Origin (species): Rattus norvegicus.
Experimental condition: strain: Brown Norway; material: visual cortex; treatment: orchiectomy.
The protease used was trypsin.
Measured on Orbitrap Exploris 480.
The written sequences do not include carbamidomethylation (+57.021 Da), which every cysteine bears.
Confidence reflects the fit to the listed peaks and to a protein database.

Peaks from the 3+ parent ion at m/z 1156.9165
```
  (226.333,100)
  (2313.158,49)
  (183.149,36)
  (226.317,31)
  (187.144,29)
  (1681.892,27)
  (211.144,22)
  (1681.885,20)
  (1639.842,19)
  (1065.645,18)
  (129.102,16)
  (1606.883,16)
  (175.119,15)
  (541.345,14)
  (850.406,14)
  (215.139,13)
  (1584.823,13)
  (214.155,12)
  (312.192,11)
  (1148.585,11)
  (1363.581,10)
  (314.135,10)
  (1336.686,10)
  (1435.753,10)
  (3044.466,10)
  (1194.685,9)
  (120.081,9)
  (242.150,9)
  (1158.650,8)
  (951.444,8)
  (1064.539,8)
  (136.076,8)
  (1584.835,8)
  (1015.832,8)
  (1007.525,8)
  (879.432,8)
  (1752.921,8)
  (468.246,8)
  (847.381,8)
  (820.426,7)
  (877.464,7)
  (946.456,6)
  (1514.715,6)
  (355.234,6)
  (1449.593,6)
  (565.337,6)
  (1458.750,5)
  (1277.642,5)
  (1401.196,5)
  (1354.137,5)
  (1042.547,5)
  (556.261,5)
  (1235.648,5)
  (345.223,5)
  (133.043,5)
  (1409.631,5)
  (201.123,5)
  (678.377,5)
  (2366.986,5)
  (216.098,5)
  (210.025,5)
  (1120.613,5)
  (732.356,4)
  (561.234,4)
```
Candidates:
  TLPIPLQETYDVCEQPPPLNVLTPYRDDGK (fairly high)
Explained intensity: 22%; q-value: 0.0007; Protein match: Actin-binding protein WASF1 (Wasf1, Q5BJU7); Residues: 116-145; Protein's organism: Rattus norvegicus
Peak assignments:
y7+	850.406
y8+	951.444
y9+	1064.539
y11+	1277.642
y14+	1584.835
y15+	1681.892
y26+	3044.466
b2+	215.139
b3+	312.192
y1-H2O+	129.102
a2+	187.144
PLQE internal	468.246
PLQETY internal	732.356
immonium C(cam)	133.043
immonium Y	136.076